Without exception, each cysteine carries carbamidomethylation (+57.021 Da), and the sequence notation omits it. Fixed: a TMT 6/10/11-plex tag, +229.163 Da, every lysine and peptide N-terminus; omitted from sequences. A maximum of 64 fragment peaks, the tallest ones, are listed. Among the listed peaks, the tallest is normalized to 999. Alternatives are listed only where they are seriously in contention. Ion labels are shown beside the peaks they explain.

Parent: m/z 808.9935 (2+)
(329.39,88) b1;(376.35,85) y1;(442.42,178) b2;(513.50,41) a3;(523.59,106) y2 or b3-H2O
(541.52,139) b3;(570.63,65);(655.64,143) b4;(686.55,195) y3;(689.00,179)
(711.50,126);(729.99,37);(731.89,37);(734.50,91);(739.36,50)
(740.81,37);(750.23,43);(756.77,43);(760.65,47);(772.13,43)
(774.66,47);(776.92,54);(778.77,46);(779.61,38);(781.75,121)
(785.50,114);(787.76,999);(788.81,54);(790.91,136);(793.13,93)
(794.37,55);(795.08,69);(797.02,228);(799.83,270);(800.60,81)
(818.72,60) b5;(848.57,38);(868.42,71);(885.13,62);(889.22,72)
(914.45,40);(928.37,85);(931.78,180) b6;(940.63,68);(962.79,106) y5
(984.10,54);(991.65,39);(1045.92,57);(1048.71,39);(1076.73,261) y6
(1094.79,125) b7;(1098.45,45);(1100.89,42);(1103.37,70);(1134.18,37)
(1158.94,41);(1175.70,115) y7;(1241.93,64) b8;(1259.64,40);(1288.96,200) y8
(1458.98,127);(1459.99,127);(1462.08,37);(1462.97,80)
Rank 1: VLVNYIYFK 0.99
Mods: only the fixed ones
Formula: C75[13C]8H127N13[15N]2O17
Calculated monoisotopic mass: 1615.9743 Da
Precursor error: -1.2 ppm
Backbone bonds with an ion: 8 of 8

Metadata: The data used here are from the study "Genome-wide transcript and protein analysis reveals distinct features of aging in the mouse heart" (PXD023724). Sample source (organism): Mus musculus. The sample: strain: Diversity Outbred; material: heart; mixed in run: 10 mice of ages 6, 12 and 18 months, both sexes. Proteolysis: trypsin. The measurements used Orbitrap Fusion as the mass spectrometer and CID for fragmentation. Low-resolution MS/MS; allow 0.5 m/z on fragment masses.